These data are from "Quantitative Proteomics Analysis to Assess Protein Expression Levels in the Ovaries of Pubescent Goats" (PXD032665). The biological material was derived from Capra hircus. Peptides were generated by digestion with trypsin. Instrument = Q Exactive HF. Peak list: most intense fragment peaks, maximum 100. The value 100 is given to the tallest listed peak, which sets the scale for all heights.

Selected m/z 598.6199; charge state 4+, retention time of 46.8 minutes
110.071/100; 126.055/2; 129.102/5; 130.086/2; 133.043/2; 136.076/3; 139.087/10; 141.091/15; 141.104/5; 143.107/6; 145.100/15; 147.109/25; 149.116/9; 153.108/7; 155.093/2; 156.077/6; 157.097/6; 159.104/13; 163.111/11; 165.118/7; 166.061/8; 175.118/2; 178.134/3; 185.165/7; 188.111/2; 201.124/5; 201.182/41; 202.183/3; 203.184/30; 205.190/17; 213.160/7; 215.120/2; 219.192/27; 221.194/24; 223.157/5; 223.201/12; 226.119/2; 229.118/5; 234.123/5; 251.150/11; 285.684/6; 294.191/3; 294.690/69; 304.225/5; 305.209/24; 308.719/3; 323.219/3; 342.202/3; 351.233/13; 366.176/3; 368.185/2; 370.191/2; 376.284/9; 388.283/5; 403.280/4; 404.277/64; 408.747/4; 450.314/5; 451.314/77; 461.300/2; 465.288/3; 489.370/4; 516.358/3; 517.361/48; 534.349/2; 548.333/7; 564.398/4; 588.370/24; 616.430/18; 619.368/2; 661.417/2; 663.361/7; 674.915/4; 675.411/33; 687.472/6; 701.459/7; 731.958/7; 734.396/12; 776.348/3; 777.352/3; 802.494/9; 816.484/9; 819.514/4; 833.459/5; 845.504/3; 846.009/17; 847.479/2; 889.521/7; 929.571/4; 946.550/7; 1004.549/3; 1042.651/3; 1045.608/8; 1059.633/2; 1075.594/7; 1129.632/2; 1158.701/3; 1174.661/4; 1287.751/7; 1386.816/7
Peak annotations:
451.314  y1+
588.370  y2+
294.690  y2++
701.459  y3+
351.233  y3++
816.484  y4+
408.747  y4++
929.571  y5+
465.288  y5++
1042.651  y6+
404.277  b1+
517.361  b2+
616.430  b3+
687.472  b4+
802.494  b5+
675.411  b7++
731.958  b8++
846.009  b10++
376.284  a1+
489.370  a2+
185.165  internal LV-CO
201.124  internal DL-CO
213.160  internal LV
229.118  internal DL
251.150  internal LH
342.202  internal DLL
366.176  internal DLH
548.333  internal DK[+304.2054]
619.368  internal ADK[+304.2054]
661.417  internal K[+304.2054]DL
663.361  internal DK[+304.2054]D
734.396  internal ADK[+304.2054]D
110.071  imm(H)
305.209  tag ion
Leading candidate: [+304.2054]-VLVADK[+304.2054]DLLDLHK[+304.2054]
Confidence: 0.99
Runners-up: n/a
Modified residues: an iTRAQ 8-plex tag on the N-terminus, an iTRAQ 8-plex tag on K6 and an iTRAQ 8-plex tag on K13 | Precursor error: -6.7 ppm | Intensity explained: 57% | Bonds covered: 11 of 12 | Protein match: FGF1 intracellular binding protein (FIBP, A0A8C2S9C7) | Protein's organism: Capra hircus | Measured neutral mass: 2390.450 Da | Order not shown by the fragments: K6-D7